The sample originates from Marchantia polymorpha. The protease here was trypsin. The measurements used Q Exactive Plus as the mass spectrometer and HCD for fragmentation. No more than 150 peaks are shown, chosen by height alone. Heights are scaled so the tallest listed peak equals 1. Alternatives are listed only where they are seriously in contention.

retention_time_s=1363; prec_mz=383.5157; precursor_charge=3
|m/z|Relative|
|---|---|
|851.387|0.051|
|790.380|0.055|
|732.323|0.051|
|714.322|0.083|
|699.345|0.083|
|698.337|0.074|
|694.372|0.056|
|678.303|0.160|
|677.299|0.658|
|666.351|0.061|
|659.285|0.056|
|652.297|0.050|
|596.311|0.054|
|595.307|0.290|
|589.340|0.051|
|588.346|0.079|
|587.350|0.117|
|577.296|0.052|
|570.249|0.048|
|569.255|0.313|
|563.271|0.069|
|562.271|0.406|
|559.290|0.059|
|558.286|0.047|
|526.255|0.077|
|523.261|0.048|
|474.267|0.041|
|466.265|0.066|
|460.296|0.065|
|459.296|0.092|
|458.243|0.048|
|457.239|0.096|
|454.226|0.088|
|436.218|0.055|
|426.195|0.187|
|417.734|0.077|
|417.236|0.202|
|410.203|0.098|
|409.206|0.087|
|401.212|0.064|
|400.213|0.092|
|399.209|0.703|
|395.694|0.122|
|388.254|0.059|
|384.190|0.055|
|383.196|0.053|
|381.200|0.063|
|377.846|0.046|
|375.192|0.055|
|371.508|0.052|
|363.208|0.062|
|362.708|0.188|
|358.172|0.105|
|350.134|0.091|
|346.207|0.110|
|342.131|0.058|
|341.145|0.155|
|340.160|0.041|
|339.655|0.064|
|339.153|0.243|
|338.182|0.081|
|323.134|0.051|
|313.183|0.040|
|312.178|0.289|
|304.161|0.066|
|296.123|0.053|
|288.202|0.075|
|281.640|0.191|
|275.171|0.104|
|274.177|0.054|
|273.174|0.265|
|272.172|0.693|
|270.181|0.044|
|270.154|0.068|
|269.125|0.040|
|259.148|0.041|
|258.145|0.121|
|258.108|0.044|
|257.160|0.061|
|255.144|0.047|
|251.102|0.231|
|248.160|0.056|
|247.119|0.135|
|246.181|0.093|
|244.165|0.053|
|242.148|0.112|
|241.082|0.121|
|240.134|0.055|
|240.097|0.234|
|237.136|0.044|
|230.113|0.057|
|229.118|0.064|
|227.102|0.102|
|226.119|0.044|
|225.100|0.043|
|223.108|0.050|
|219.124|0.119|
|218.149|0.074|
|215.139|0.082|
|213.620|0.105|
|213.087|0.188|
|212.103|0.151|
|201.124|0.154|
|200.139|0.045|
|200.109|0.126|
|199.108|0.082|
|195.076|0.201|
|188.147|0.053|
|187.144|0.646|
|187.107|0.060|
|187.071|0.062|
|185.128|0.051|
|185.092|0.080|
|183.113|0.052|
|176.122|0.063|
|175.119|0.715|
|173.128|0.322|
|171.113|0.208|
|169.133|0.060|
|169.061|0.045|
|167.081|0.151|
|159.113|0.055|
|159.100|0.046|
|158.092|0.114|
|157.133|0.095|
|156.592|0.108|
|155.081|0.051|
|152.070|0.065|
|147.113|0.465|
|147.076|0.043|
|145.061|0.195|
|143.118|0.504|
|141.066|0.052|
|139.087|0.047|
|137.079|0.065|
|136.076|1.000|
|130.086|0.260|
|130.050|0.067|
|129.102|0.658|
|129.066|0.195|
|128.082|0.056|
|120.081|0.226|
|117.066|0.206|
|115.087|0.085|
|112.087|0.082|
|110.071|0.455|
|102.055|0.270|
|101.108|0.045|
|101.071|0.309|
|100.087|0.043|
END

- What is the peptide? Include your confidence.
  QETIDYSHR (99%)

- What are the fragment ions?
    136.076 imm Y
  175.119 y1+
  399.209 y3+
  677.299 y5+
  110.071 imm H
  562.271 y4+
  569.255 b5-H2O+
  101.071 a1+
  312.178 y2+
  102.055 imm E
  339.153 y5++
  240.097 b2-H2O+
  281.640 y4++
  678.303 y5+ isotope
  341.145 b3-H2O+
  200.109 y3++
  395.694 y6++
  241.082 b2-NH3+
  158.092 y1-NH3+
  156.592 y2++
  400.213 y3+ isotope
  454.226 b4-H2O+
  112.087 imm R-NH3
  563.271 y4+ isotope
  137.079 imm Y isotope
  339.655 y5++ isotope
  176.122 y1+ isotope
  381.200 y3-H2O+
  342.131 b3-NH3+
  230.113 a2+
  659.285 y5-H2O+
  790.380 y6+
  732.323 b6-H2O+
  258.108 b2+
  340.160 y5++ 2nd isotope
  313.183 y2+ isotope
Further peaks fit a co-eluting peptide: NKDVTEALQK (3+), giving y1+ 147.113, y2+ 275.171, b3+ 358.172, y3+ 388.254, b4+ 457.239, y4+ 459.296, b5+ 558.286